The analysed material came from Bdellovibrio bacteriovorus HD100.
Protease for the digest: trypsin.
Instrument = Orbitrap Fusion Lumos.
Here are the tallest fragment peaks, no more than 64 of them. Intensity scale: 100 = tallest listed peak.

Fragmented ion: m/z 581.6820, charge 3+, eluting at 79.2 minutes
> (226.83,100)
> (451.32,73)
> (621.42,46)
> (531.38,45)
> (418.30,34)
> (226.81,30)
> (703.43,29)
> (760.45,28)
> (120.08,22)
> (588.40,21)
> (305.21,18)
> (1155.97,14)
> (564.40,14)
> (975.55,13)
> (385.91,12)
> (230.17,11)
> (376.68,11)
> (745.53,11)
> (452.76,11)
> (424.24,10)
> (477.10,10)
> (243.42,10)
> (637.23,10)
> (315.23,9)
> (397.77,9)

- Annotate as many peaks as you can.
  451.32 (y1); 564.40 (y2); 621.42 (y3); 418.30 (b1); 531.38 (b2); 588.40 (b3); 703.43 (b4); 760.45 (b5); 975.55 (b7); 120.08 (Imm-F); 305.21 (whole tag)

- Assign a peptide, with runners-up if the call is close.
  (+304.21)-LLGDGSQFGIK(+304.21) [near certain]

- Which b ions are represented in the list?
  b1, b2, b3, b4, b5 and b7.